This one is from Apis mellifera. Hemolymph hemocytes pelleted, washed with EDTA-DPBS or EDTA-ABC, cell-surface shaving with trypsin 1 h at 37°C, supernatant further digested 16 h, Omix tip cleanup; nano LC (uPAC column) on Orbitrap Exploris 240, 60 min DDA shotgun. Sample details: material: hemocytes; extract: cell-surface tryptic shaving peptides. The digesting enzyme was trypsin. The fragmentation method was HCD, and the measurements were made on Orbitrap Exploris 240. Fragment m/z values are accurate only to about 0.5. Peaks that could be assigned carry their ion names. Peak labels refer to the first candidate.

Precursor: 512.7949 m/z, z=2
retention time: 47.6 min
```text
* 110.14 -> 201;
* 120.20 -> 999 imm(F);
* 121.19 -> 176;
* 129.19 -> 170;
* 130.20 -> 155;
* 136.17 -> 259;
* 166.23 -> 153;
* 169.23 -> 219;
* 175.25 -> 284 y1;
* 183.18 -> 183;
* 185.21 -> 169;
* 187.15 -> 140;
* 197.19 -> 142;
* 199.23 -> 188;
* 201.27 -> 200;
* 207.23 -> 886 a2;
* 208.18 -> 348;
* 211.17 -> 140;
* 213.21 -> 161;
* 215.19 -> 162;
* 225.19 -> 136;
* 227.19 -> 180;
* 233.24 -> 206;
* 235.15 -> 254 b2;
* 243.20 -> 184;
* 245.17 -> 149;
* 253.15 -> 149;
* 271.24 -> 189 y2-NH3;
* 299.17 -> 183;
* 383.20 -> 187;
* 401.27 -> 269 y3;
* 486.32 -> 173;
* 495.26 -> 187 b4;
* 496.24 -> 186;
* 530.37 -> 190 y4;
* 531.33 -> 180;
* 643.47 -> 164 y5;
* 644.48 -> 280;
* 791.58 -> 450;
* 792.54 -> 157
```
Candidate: SFFLEIIR, probability 0.98
Modifications: none
Calculated mass: 1023.5753 Da
Intensity explained: 36%
Cleavages seen: 5 of 7